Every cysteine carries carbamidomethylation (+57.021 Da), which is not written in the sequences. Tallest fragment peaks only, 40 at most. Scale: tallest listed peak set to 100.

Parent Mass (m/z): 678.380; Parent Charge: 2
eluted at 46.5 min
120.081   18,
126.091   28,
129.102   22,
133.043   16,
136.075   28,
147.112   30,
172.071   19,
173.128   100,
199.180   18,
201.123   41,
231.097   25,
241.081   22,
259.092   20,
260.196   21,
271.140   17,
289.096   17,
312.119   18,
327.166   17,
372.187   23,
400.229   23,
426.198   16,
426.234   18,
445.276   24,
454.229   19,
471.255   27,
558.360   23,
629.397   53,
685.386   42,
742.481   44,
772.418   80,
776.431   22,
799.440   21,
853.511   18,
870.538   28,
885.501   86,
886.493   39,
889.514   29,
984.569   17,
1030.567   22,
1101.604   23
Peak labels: 147.112 [y1 +K], 260.196 [y2 +I], 685.386 [y6], 772.418 [y7 +S], 885.501 [y8 +I], 984.569 [y9 +V], 201.123 [b2 +SL], 372.187 [b4 +GN], 471.255 [b5 +V], 129.102 [y1-H2O], 454.229 [b5-NH3], 173.128 [a2], 172.071 [internal-GN], 271.140 [internal-GNV], 426.198 [internal-PNDV]
Call: SLGNVISPNDVIK
Confidence: very strong
Mods: none; Molecular formula: C59H102N16O20; Calculated monoisotopic mass: 1354.7456 Da; Share of listed intensity explained: 48%; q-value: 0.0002; Observed mass: 1354.745 Da

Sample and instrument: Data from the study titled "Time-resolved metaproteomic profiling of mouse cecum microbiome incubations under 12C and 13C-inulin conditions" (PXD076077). Cleaved with trypsin. Fragmentation was carried out by HCD, with Orbitrap Fusion as the instrument.